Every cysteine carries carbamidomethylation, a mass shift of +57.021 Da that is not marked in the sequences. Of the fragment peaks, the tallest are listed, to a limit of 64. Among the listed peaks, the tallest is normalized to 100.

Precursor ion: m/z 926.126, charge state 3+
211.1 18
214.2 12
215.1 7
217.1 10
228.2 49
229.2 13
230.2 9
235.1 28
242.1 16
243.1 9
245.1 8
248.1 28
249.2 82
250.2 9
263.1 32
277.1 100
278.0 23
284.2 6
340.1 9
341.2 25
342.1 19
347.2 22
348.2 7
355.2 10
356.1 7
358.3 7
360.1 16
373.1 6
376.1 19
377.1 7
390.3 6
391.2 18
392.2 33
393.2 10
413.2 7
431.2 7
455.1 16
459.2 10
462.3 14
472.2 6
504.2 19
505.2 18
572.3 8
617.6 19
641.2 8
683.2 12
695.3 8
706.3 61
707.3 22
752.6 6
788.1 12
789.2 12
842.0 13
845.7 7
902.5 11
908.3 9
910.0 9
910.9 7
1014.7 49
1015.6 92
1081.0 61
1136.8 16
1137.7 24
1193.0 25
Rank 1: LYVQIMPLEDAN[Deamidated]TYRFDPFDVTK
ID confidence: 70%
Could also be: something unlisted 30%
Precursor neutral mass: 2775.356 Da
Interpreted peaks:
* 248.1 = y2
* 249.2 = a2
* 277.1 = b2
* 347.2 = y3
* 358.3 = b3-H2O
* 376.1 = b3
* 377.1 = b3 isotope
* 462.3 = y4
* 504.2 = b4
* 695.3 = y11++ or b12++
* 706.3 = y6
* 707.3 = y6 isotope
* 788.1 = y13++
* 845.7 = y14++
* 910.0 = y15++
* 1014.7 = y17++

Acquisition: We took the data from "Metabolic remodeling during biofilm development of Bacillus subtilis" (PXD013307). The analysed material came from Bacillus subtilis subsp. subtilis NCIB 3610 = ATCC 6051 = DSM 10. Recorded for this sample: strain: NCIB 3610; material: pellicle biofilm cells; time: 32 h. The digesting enzyme was trypsin. Dissociation method: HCD. Fragments were measured at unit resolution, so match them within 0.5 m/z.